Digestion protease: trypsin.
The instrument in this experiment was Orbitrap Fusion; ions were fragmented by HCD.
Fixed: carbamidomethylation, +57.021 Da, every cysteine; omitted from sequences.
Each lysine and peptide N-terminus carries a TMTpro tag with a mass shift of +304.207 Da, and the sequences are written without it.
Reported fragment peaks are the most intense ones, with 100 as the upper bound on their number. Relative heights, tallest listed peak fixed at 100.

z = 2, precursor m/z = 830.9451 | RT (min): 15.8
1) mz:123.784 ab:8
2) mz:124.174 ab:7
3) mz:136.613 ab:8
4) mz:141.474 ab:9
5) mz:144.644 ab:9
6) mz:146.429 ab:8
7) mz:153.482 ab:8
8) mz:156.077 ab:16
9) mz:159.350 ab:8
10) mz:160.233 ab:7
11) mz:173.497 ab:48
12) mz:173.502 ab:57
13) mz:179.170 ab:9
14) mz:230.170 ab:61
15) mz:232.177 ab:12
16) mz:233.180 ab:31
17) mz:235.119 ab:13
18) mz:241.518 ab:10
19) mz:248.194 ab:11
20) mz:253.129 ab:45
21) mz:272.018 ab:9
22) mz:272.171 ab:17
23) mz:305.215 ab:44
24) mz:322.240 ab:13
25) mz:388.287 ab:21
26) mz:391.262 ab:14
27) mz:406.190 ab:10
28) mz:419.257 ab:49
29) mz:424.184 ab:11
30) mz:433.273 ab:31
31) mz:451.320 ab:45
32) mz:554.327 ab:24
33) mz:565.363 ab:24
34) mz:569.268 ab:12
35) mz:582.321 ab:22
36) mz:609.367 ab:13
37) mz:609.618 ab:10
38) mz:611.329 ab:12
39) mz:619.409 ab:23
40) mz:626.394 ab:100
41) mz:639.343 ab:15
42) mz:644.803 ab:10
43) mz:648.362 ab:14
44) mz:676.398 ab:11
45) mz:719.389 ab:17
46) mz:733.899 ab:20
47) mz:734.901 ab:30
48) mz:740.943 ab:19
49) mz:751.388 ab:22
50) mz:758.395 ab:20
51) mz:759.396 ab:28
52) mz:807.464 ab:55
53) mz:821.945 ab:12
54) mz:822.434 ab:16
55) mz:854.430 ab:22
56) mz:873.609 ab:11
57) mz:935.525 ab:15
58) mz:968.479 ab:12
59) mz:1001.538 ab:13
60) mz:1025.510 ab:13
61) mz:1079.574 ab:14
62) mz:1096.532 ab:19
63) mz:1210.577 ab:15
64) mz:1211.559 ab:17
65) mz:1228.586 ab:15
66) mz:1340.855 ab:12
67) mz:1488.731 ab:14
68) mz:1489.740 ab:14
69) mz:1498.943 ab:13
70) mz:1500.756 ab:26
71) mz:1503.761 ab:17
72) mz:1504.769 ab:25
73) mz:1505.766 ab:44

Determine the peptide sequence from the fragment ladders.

The neutral mass is 1659.876 Da for the 2+ precursor at m/z 830.9451.

Take water plus a proton (19.018) as the start and read the y series from the C-terminus:
y1 451.320: +432.302 = K(+304.21)
y2 565.363: +114.043 = N
y(n) 807.464: +242.101 = possibly N + Q (order not shown)
y(n) 935.525: +128.061 = Q
y(n) 1079.574: +144.049 = possibly G + S (order not shown)
Intact peptide (MH+) less the final y ion: 581.31 = possibly N + Y, after taking off the terminal +304.21 (order not shown)

The b series goes from the N-terminus, and its starting value is a proton (1.007):
b1 419.257: +418.250 = N with the terminal +304.21
b2 582.321: +163.064 = Y
b3 639.343: +57.022 = G
b5 854.430: +215.087 = possibly N + T, or Q + S (order not shown)
b(n) 968.479: +114.049 = perhaps N, or G + G
b(n) 1096.532: +128.053 = Q
b(n) 1210.577: +114.045 = N
Difference between MH+ less water and the last b ion: 432.30 = K(+304.21)

From b 639.343, y 935.525 and the neutral mass: 87.02 = S

Sequence with mass gaps: NYGSQ(114.049 Da)QNK.

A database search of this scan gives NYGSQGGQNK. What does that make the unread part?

- GG: calculated 114.043, observed 114.049
Whole peptide: calculated 1659.883 Da, measured 1659.876.

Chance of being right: 0.99
Fragment ions: cleaved tag = 305.22, a1+ = 391.26, b1+ = 419.26, y1+ = 451.32, a2+ = 554.33, y2+ = 565.36, b2+ = 582.32, b3+ = 639.34, y3-NH3+ = 676.40, y5+ = 807.46, p-H2O++ = 821.95, p-NH3++ = 822.43, b5+ = 854.43, y6+ = 935.53, b7+ = 968.48, y8+ = 1079.57, b8+ = 1096.53, b9+ = 1210.58